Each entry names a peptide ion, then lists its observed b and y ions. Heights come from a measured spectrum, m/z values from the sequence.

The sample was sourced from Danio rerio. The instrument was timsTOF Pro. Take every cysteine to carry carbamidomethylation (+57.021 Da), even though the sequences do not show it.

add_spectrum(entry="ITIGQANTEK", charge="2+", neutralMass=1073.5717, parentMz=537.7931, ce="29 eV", peaks=[(215.139, 620, "b2"), (377.203, 634, "y3"), (491.246, 958, "y4"), (562.283, 1000, "y5"), (690.342, 451, "y6"), (747.363, 549, "y7"), (799.431, 127, "b8"), (860.447, 578, "y8"), (961.495, 648, "y9")])

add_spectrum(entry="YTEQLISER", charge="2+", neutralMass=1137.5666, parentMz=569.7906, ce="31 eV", peaks=[(265.118, 292, "b2"), (304.162, 392, "y2"), (391.194, 975, "y3"), (394.161, 175, "b3"), (504.278, 1000, "y4"), (522.219, 558, "b4"), (617.362, 783, "y5"), (635.304, 308, "b5"), (745.420, 183, "y6"), (748.388, 75, "b6"), (874.463, 692, "y7"), (975.511, 175, "y8")])

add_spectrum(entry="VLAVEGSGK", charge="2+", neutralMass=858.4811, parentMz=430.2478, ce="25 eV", peaks=[(213.160, 248, "b2"), (284.197, 109, "b3"), (291.166, 376, "y3"), (348.188, 362, "y4"), (477.230, 390, "y5"), (576.299, 286, "y6"), (647.336, 1000, "y7"), (760.420, 500, "y8")])

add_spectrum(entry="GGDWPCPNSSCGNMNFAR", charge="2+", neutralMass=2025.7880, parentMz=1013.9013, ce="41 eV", peaks=[(246.156, 338, "y2"), (393.224, 359, "y3"), (416.156, 565, "b4"), (507.267, 759, "y4"), (513.209, 510, "b5"), (638.308, 386, "y5"), (673.240, 1000, "b6"), (752.351, 69, "y6"), (809.372, 214, "y7"), (884.336, 131, "b8"), (969.403, 379, "y8"), (971.368, 290, "b9"), (1056.435, 407, "y9"), (1058.400, 345, "b10"), (1143.467, 152, "y10"), (1257.510, 200, "y11"), (1354.563, 62, "y12"), (1389.495, 186, "b13"), (1514.593, 324, "y13"), (1611.646, 138, "y14")])

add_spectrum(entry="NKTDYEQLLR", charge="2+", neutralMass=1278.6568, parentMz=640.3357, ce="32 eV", peaks=[(344.193, 373, "b3"), (401.287, 593, "y3"), (529.346, 746, "y4"), (658.388, 848, "y5"), (751.326, 1000, "b6"), (821.452, 695, "y6"), (936.479, 983, "y7"), (1037.526, 712, "y8")])

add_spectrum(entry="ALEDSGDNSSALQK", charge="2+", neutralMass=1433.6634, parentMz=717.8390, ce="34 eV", peaks=[(275.171, 544, "y2"), (314.171, 309, "b3"), (388.255, 691, "y3"), (459.293, 250, "y4"), (516.230, 691, "b5"), (546.325, 691, "y5"), (747.400, 397, "y7"), (862.427, 1000, "y8"), (919.448, 191, "y9"), (1006.480, 132, "y10")])